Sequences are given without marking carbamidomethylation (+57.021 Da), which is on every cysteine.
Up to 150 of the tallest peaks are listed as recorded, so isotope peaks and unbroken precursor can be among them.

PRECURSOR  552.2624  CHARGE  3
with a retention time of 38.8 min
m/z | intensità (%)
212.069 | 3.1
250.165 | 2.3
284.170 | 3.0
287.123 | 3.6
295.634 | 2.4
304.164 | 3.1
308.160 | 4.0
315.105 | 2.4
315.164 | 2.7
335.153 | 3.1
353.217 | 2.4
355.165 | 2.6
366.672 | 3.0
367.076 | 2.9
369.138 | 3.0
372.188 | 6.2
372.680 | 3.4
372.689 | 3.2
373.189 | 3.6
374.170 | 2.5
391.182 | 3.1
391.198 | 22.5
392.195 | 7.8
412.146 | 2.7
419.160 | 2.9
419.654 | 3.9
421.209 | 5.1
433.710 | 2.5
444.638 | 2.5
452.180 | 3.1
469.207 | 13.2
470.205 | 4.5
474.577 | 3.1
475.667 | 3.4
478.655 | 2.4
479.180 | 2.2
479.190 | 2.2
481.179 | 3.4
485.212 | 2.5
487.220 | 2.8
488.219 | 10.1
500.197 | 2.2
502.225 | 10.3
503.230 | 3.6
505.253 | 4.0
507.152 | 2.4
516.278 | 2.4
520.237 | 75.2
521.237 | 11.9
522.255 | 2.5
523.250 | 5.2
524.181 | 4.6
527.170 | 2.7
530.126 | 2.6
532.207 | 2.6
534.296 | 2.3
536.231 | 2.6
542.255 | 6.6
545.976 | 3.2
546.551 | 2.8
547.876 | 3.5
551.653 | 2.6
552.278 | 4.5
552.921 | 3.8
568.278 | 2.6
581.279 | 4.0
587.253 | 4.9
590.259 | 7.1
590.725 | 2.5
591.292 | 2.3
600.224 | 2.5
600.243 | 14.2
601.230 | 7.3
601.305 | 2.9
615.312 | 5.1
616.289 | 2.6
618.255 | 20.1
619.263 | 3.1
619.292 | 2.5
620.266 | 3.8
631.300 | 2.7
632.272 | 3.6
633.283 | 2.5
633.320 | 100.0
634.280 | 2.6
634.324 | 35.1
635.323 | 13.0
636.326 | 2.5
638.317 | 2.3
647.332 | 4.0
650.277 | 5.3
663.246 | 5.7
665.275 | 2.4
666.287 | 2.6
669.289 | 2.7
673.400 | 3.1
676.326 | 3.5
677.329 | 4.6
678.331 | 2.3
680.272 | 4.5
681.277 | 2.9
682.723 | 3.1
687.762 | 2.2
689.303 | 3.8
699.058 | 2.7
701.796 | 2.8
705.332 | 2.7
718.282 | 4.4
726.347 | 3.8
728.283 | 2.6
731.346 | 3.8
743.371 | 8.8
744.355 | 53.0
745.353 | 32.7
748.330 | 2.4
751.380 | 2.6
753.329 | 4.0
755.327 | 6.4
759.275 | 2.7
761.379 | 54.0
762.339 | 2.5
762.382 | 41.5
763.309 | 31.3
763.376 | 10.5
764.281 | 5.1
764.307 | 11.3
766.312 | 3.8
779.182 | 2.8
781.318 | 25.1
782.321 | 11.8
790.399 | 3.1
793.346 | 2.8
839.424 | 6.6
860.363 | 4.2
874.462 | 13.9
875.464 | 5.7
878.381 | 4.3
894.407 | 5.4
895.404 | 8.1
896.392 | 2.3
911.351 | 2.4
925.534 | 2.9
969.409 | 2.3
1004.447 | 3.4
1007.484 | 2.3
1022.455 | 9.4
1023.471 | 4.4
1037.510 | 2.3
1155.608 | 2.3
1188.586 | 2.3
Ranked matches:
- EKNDMYLQLESER, probability 99%
PTMs: none
Formula: C69H111N19O26S
Error: -0.9 ppm
Backbone bonds with an ion: 10 of 12
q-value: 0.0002
Residues the ladder does not order: K2-N3, E12-R13
Annotated peaks: 304.164 = y2; 391.198 = y3; 520.237 = y4; 633.320 = y5; 761.379 = y6; 874.462 = y7; 763.376 = y12²⁺; 372.188 = b3; 487.220 = b4; 618.255 = b5; 781.318 = b6; 894.407 = b7; 1022.455 = b8; 568.278 = b9²⁺; 676.326 = b11²⁺; 374.170 = y3-NH3; 502.225 = y4-H2O; 615.312 = y5-H2O; 616.289 = y5-NH3; 308.160 = y5-H2O²⁺; 743.371 = y6-H2O; 744.355 = y6-NH3; 372.680 = y6-NH3²⁺; 355.165 = b3-NH3; 469.207 = b4-H2O; 600.243 = b5-H2O; 601.230 = b5-NH3; 763.309 = b6-H2O; 764.281 = b6-NH3; 1004.447 = b8-H2O; 590.259 = a5; 753.329 = a6; 524.181 = internal NDMY; 503.230 = y4-H2O M+1; 521.237 = y4 M+1; 619.263 = b5 M+1; 634.324 = y5 M+1; 635.323 = y5 M+2; 636.326 = y5 M+3; 745.353 = y6-NH3 M+1; 762.382 = y6 M+1; 764.307 = b6-H2O M+1; 782.321 = b6 M+1; 875.464 = y7 M+1

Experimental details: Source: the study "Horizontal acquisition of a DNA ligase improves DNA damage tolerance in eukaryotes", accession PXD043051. Sample organism: Adineta vaga. Sample conditions: material: whole animal soluble protein extract. Protease: trypsin. Measurements were performed with timsTOF Pro as the instrument.